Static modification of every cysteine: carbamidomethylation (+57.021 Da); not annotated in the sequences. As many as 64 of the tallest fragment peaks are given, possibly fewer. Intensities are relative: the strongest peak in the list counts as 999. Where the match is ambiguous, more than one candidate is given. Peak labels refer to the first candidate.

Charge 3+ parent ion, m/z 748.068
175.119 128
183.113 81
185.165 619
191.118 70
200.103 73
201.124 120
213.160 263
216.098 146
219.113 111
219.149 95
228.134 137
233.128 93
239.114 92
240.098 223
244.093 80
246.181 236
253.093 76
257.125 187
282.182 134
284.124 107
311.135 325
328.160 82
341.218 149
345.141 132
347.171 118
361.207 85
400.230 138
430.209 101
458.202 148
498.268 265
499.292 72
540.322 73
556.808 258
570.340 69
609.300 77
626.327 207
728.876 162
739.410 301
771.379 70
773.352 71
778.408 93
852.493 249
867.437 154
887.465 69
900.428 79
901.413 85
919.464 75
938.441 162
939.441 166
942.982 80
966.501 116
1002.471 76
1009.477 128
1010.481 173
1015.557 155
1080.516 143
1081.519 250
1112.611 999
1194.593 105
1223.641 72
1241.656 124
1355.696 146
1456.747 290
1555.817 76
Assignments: int VT-H2O (183.113); a(2)+ (185.165); int AF-CO (191.118); int QA (200.103); int VT (201.124); b(2)+ (213.160); int TN (216.098); int AF (219.113); int VQ (228.134); int NE (244.093); y(2)+ (246.181); int HD (253.093); int QQ (257.125); int QQA (328.160); b(3)+ (341.218); int TNE (345.141); int QAF (347.171); y(3)+ (361.207); y(4)+ (498.268); y(9)++ (556.808); y(5)-NH3+ (609.300); y(5)+ (626.327); y(12)++ (728.876); y(6)+ (739.410); y(13)++ (778.408); y(7)+ (852.493); y(15)++ (887.465); y(16)-NH3++ (942.982); y(8)+ (1015.557); y(9)+ (1112.611); y(10)-H2O+ (1223.641); y(10)+ (1241.656); y(11)+ (1355.696); y(12)+ (1456.747); y(13)+ (1555.817)
Sequences that fit:
- IVQQAFVTNEPYLLQHDVK (99%)
Mods: none
Backbone bonds with an ion: 15 of 18
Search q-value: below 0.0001
Protein match: SsuA/THI5-like domain-containing protein (FRAAL0148, Q0RUB6)
Measured neutral mass: 2241.182 Da
Stretches of unproven order: I1-V2, A5-F6, V18-K19

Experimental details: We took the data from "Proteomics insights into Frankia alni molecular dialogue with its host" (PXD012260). The sample is from Frankia alni ACN14a. Conditions of this sample: strain: ACN14a. Digestion: trypsin. MS/MS acquired on Q Exactive.